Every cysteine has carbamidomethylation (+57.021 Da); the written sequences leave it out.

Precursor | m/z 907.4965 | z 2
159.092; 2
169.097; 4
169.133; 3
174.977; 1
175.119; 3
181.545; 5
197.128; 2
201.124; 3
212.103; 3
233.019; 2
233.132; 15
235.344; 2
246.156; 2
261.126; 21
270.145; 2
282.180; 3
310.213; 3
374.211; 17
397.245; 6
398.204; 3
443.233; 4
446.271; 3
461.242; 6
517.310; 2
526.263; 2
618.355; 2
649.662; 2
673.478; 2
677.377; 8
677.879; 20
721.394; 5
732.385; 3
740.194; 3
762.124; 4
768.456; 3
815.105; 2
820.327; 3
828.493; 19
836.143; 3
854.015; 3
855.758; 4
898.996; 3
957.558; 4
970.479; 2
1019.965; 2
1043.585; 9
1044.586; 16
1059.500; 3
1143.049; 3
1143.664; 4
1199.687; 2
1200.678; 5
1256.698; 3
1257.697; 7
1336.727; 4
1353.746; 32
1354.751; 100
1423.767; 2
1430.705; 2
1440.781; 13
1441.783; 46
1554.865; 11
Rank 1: M(ox)LLSPGGVSQPLTASLAR, probability 99%
Chemical formula: C78H136N22O25S
Calculated mass: 1812.9768 Da
Intensity explained: 38%
Cleavages seen: 11 of 17
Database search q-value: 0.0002
Protein match: Coiled-coil domain-containing protein 137 (CCDC137, Q6PK04)
Organism: Homo sapiens
Measured neutral mass: 1812.978 Da
Stretches of unproven order: M1-L2, G6-V8, S9-Q10, P11-L12, S15-L16
Marked peaks:
1353.746	y14
261.126	b2
828.493	y8
374.211	b3
233.132	a2
1440.781	y15
1043.585	y10
677.377	y14 2+
461.242	b4
397.245	b4-CH4SO
443.233	b4-H2O
1336.727	y14-NH3
446.271	y4
175.119	y1
310.213	b3-CH4SO
1256.698	y13
398.204	int(PGGVS)
212.103	int(PGG)
618.355	y6
526.263	int(PGGVSQ)
246.156	y2
517.310	y5
197.128	b2-CH4SO

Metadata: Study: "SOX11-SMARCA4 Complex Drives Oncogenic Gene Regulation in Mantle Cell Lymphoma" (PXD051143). Organism of origin: Homo sapiens. The sample: strain: JVM2; material: nuclear protein extract; genotype: BioID2-SOX11 fusion; treatment: doxycycline 0.1 ug/mL and biotin 50 uM; time: 24 h; extract: streptavidin pull-down of biotinylated proteins. The protease used was trypsin. Note that the data were acquired on Orbitrap Fusion Lumos with HCD fragmentation.